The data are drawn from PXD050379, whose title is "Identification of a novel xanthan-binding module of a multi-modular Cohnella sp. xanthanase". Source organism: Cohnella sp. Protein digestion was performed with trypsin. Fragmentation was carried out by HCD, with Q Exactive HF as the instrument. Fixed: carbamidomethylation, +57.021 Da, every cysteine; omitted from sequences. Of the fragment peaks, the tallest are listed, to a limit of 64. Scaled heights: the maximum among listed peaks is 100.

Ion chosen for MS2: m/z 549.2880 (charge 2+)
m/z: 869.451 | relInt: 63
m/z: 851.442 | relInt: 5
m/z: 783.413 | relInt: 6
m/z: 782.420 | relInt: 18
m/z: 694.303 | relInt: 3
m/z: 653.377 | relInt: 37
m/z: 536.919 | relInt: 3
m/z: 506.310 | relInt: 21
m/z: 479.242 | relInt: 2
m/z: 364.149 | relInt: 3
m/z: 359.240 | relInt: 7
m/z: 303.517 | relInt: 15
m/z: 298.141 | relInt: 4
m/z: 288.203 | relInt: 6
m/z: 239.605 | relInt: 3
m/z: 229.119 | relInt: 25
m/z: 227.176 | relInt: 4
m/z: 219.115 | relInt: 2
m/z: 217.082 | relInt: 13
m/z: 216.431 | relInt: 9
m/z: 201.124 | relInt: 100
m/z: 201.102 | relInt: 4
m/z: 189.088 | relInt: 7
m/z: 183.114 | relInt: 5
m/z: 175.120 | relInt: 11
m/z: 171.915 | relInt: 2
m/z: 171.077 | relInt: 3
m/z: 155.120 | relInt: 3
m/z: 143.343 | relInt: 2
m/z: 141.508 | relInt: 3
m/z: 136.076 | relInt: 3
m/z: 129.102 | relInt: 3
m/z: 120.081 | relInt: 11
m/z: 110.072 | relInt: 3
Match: DLSEFFALR 99%
Modified residues: none | Monoisotopic mass: 1096.5553 Da | Precursor error: +5.6 ppm | Bonds covered: 7 of 8 | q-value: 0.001 | Source protein: Glycine--tRNA ligase beta subunit (glyS, A0ABT6TID9)
Peak assignments: 120.081 immonium F | 175.120 y1+ | 189.088 int SE-CO | 201.124 a2+ | 217.082 int SE | 219.115 int FA | 229.119 b2+ | 288.203 y2+ | 298.141 b3-H2O+ | 359.240 y3+ | 364.149 int SEF | 506.310 y4+ | 653.377 y5+ | 782.420 y6+ | 851.442 y7-H2O+ | 869.451 y7+